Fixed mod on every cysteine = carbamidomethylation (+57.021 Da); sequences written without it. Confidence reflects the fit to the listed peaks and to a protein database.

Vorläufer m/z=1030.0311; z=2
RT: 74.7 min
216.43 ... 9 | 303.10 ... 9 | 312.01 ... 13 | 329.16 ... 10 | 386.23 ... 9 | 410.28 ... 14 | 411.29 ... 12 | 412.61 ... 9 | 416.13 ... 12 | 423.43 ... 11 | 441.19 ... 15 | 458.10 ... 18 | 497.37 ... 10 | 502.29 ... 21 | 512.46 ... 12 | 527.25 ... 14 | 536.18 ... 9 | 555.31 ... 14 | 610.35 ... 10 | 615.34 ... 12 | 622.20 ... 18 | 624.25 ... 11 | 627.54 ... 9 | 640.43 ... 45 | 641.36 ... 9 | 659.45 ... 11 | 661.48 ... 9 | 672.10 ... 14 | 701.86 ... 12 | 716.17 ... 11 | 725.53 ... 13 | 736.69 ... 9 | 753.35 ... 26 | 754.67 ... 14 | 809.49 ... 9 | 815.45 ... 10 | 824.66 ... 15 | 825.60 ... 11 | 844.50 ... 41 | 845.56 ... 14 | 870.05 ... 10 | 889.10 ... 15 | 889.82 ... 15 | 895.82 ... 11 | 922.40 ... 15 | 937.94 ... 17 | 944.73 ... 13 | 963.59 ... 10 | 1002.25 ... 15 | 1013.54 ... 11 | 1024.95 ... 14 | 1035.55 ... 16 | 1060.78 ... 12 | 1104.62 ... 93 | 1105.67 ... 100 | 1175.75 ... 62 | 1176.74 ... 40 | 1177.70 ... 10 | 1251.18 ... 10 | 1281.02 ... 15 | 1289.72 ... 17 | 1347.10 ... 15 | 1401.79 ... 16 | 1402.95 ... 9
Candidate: LSQETVLLAPYPGGMPTER (confidence 0.90)
Modifications: none | Elemental formula: C91H147N23O29S | Calculated mass: 2058.0456 Da | Explained intensity: 35% | Cleavages seen: 6 of 18
Assignments: 502.29 = y4 | 844.50 = y8 | 1104.62 = y10 +PY | 1175.75 = y11 +A | 1401.79 = y13 +LL | 329.16 = b3 +LSQ | 615.34 = y5-H2O | 441.19 = b4-NH3 | 640.43 = b6-H2O | 1035.55 = b10-NH3 | 845.56 = y8 M+1 | 1176.74 = y11 M+1 | 1402.95 = y13 M+1

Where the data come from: The sample derives from Methylorubrum extorquens PA1. Experimental condition: strain: PA1; material: bacterial cells. The proteins had been digested by trypsin. Data were collected with HCD fragmentation on Orbitrap Fusion. Fragments were measured at unit resolution, so match them within 0.5 m/z.